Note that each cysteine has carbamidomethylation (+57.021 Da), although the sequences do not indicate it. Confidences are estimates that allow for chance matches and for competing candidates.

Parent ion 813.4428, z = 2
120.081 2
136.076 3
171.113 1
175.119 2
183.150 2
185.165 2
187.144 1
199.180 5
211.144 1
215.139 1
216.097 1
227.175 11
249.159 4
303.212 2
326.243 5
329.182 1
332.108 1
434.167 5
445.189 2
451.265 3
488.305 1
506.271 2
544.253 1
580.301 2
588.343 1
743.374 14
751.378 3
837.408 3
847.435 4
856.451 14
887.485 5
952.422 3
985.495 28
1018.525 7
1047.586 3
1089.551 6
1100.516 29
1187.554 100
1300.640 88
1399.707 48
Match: LLVLSDEIYEYIR, probability 99%
Modifications: none | Elemental formula: C76H120N16O23 | Calculated mass: 1624.8712 Da | Error: -0.1 ppm | Bond coverage: 9 of 12 | Neutral mass: 1624.871 Da | Order taken from the database: Y9-E10, Y11-I12
Fragment assignments: y1 (175.119) | y3 (451.265) | y5 (743.374) | y6 (856.451) | y7 (985.495) | y8 (1100.516) | y9 (1187.554) | y10 (1300.640) | y11 (1399.707) | b2 (227.175) | b3 (326.243) | a2 (199.180) | SDE internal (332.108) | LSDE internal (445.189) | Imm-Y (136.076)

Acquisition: The sample was obtained from Polytomella sp. SAG 198.80. Sample details: strain: SAG 198.80; material: cells; medium: HAP medium with acetate (1 gC/L); time: exponential growth phase. The enzyme used for digestion was trypsin. Source instrument: Q Exactive HF.